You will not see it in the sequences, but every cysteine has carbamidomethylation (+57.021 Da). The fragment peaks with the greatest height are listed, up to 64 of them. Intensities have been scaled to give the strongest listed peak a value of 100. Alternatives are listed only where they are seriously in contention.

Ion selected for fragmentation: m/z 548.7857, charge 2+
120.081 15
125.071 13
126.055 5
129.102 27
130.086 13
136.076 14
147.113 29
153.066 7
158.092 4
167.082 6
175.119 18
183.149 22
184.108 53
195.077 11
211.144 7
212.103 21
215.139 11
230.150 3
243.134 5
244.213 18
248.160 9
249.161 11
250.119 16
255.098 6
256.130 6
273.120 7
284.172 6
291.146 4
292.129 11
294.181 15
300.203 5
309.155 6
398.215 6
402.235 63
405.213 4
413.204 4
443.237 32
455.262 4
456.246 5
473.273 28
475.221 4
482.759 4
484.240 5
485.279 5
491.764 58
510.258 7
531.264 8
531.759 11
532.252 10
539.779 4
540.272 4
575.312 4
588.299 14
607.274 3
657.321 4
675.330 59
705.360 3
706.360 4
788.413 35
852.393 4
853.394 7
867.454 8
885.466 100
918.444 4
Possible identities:
1. NPPLSDAPGTK, probability 99%
Elemental formula: C47H77N13O17; Precursor error: +0.7 ppm; Cleavages seen: 9 of 10; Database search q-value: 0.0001; Protein match: Galactose-specific adhesin light subunit, putative (EHI_049690, B1N2L3); Organism: Entamoeba histolytica; Residues whose order the peaks leave open: P8-G9
Ions assigned: 147.113: y1, 248.160: y2, 402.235: y4, 473.273: y5, 588.299: y6, 675.330: y7, 788.413: y8, 885.466: y9, 443.237: y9^2, 491.764: y10^2, 212.103: b2, 309.155: b3, 129.102: y1-H2O, 130.086: y1-NH3, 230.150: y2-H2O, 455.262: y5-H2O, 456.246: y5-NH3, 657.321: y7-H2O, 867.454: y9-H2O, 482.759: y10-H2O^2, 195.077: b2-NH3, 291.146: b3-H2O, 292.129: b3-NH3, 405.213: b4-NH3, 607.274: b6-NH3, 184.108: a2, 539.779: precursor-H2O^2, 540.272: precursor-NH3^2, 183.149: internal PL-CO, 211.144: internal PL, 256.130: internal PGT, 413.204: internal PLSD, 484.240: internal PLSDA, 510.258: internal PPLSD

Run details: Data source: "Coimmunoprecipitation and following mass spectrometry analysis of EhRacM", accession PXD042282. The sample analysed here came from Entamoeba histolytica HM-1:IMSS. The proteins had been digested by trypsin. The experiment used Orbitrap Fusion Lumos as its mass spectrometer.